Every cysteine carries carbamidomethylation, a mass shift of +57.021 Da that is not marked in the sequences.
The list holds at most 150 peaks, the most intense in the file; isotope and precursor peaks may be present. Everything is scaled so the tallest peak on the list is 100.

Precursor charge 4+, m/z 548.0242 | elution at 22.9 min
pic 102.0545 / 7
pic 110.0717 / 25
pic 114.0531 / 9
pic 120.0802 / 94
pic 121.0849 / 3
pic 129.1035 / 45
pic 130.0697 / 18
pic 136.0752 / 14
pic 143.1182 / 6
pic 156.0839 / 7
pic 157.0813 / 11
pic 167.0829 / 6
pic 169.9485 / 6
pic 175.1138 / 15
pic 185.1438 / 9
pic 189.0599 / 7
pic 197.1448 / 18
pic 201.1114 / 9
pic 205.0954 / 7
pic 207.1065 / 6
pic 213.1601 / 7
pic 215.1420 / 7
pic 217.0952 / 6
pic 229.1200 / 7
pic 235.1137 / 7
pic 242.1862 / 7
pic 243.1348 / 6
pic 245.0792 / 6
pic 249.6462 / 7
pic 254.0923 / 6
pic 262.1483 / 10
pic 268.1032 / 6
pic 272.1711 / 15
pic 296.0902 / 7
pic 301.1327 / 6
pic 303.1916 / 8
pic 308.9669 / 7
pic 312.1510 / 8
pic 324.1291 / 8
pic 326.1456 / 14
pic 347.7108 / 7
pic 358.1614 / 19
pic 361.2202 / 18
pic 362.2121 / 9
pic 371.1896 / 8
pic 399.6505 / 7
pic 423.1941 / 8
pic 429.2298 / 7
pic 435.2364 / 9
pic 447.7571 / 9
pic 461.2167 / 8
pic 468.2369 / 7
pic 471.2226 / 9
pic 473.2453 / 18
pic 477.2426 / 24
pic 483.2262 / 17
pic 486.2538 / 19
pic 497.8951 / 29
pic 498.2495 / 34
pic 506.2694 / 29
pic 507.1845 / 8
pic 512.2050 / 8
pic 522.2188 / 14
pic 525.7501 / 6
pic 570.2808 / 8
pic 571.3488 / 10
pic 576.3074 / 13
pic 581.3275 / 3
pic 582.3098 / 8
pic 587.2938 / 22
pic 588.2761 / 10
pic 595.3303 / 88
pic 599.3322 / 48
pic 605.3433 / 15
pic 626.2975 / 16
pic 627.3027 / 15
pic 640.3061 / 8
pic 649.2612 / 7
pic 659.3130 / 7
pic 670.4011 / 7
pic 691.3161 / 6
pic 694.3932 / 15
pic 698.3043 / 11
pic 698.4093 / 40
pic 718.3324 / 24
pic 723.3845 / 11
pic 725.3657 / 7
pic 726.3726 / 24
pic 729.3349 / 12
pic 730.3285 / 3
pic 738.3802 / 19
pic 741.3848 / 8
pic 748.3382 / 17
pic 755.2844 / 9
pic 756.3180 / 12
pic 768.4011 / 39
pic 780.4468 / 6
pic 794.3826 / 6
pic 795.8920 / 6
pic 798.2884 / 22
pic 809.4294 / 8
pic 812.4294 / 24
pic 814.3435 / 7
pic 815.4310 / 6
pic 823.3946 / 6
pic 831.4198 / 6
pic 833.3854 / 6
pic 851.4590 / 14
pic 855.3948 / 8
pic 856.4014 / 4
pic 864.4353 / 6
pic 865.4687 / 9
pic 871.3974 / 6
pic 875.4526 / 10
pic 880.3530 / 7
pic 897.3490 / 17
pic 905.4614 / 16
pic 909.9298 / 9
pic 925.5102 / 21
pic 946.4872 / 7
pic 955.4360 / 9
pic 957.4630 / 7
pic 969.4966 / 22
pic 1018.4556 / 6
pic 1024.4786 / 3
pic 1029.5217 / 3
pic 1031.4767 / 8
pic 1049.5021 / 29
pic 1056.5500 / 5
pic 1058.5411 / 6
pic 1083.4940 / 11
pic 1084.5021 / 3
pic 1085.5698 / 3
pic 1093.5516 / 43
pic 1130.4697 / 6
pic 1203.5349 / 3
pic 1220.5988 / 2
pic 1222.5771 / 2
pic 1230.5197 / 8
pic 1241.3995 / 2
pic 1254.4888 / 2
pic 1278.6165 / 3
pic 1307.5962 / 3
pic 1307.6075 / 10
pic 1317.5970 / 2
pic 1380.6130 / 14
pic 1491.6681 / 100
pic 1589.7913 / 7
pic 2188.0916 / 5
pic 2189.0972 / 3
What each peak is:
ion	m/z
y2	262.1483
y3	361.2202
y4(2+)	249.6462
y5	595.3303
y6	694.3932
y7	809.4294
y9	1083.4940
y11	1307.6075
y13	1491.6681
y13(3+)	497.8951
y16(2+)	909.9298
b2	242.1862
b4	486.2538
b5	599.3322
b6	698.4093
b13(2+)	748.3382
y10-NH3	1203.5349
b4-H2O	468.2369
b4-NH3(2+)	235.1137
b5-H2O	581.3275
b5-NH3	582.3098
b8-NH3	865.4687
int. LED	358.1614
int. VPSS	371.1896
immonium E	102.0545
immonium H	110.0717
y9 isotope	1084.5021
Putative peptide: KLEDIVPSSHNCDVPHVSR, almost certain, 99%
Theoretical neutral mass: 2188.0695 Da
Precursor mass error: -0.8 ppm
Protein match: Eukaryotic translation initiation factor 5A (E5676_scaffold1932G00070, A0A5D3D1G5)
Organism: Cucumis melo
Neutral mass: 2188.068 Da
Order taken from the database: K1-L2, P7-S8, S9-H10, N11-C12, S18-R19

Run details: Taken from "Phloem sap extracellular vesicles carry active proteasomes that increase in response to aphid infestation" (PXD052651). Sample source (organism): Cucumis melo var. momordica. Sample conditions: material: phloem sap extracellular vesicles. The peptides come from proteins digested with trypsin. The experiment used TripleTOF 5600 as its mass spectrometer.